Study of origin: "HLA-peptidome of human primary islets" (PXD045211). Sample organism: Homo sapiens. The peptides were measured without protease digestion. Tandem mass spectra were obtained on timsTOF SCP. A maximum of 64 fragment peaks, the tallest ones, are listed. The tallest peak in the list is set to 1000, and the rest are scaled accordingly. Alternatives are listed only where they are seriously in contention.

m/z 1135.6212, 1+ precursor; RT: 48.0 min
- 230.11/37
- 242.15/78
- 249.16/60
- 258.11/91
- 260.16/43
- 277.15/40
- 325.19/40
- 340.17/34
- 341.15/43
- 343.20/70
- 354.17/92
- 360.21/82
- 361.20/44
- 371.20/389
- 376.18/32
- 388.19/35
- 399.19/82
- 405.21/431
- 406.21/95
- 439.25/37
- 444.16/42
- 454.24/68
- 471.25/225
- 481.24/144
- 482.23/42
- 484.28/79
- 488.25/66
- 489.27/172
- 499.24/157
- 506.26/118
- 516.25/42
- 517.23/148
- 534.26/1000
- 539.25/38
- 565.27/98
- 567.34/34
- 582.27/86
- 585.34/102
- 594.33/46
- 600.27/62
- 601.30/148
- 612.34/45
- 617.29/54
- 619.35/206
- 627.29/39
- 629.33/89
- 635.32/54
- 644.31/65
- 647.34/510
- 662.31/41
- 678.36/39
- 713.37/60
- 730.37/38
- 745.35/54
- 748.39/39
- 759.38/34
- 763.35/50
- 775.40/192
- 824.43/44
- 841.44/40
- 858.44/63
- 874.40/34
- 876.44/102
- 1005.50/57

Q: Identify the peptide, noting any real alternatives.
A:
1. YLQEIQTQL (99%)

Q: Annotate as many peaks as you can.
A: {"y2": 260.16, "y3": 361.20, "y4": 489.27, "b2": 277.15, "b3": 405.21, "b4": 534.26, "b5": 647.34, "b6": 775.40, "b7": 876.44, "y2-H2O": 242.15, "y3-H2O": 343.20, "y4-H2O": 471.25, "y7-H2O": 841.44, "b4-H2O": 516.25, "b4-NH3": 517.23, "b5-H2O": 629.33, "b7-H2O": 858.44, "a2": 249.16, "a4": 506.26, "a5": 619.35, "internal-QT": 230.11, "internal-QE": 258.11, "internal-LQE": 371.20, "internal-LQEI": 484.28}

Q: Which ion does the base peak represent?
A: Identity of m/z 534.26: b4 - the first 4 residues (YLQE), charge 1+.

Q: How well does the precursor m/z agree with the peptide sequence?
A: The calculated m/z comes out at 1135.5994, for an error of +19.2 ppm.

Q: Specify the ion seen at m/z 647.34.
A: m/z 647.34: b5, the first 5 residues (YLQEI), charge 1+.